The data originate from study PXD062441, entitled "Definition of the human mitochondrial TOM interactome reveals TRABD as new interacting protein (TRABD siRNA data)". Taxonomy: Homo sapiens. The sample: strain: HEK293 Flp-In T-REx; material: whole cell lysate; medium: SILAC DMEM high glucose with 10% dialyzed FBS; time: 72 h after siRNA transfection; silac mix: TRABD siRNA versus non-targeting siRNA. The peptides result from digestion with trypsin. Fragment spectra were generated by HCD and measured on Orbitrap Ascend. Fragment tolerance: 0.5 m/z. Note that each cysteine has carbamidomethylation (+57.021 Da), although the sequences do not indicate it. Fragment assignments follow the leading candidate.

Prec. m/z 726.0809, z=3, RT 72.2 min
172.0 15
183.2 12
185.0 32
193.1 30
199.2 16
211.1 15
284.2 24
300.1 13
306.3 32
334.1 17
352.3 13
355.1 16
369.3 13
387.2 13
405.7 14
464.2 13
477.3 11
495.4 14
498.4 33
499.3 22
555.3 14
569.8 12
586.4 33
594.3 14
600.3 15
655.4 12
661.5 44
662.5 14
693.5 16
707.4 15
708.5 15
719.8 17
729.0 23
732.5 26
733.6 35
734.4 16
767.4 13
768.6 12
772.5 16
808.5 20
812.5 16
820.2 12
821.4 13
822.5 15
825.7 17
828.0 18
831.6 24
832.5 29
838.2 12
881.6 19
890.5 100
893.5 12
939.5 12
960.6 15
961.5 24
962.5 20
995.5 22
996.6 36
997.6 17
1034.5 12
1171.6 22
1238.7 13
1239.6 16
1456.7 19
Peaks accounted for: 890.5 is y15²⁺ | 996.6 is b18²⁺ | 185.0 is y1 | 284.2 is b3 | 729.0 is y12²⁺ | 1456.7 is y12 | 812.5 is y6 | 464.2 is y7²⁺
Top hit: LGLIPLISDDIVDK[Label:13C(6)15N(2)]LQYSR[Label:13C(6)15N(4)], probability 45%